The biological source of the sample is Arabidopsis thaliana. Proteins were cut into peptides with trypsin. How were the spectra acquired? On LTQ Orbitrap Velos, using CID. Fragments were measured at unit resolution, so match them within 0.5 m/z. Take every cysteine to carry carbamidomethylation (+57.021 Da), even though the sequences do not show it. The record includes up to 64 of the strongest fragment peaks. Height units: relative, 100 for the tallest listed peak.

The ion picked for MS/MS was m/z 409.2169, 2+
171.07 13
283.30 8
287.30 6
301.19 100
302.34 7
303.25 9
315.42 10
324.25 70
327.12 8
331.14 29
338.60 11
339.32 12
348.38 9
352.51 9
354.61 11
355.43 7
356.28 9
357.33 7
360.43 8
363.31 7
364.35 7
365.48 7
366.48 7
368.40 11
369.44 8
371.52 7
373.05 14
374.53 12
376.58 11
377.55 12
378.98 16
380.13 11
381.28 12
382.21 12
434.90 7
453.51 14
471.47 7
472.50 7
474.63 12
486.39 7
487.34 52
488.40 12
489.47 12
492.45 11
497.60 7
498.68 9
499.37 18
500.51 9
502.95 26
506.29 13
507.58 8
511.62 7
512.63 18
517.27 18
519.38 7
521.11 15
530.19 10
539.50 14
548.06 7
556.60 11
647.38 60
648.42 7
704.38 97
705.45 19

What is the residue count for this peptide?
Residue count: 8.

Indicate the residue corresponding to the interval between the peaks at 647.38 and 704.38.
A residue mass of 57.02, that of glycine (G), matches the observed gap of 57.00.

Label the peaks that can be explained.
* 301.19 = y3 +PGK
* 487.34 = y5 +SV
* 647.38 = y6 +C
* 324.25 = y6^2+
* 704.38 = y7 +G
* 171.07 = b2 +IG
* 331.14 = b3 +C
* 517.27 = b5 +SV
* 303.25 = a3
* 488.40 = y5 iso1
* 648.42 = y6 iso1
* 705.45 = y7 iso1

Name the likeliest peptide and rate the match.
IGCSVPGK (confidence 0.99)

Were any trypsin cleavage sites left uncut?
No missed cleavages.

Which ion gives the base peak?
The signal at m/z 301.19 corresponds to y3, namely the last 3 residues (PGK), charge 1+.

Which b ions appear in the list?
b2, b3 and b5.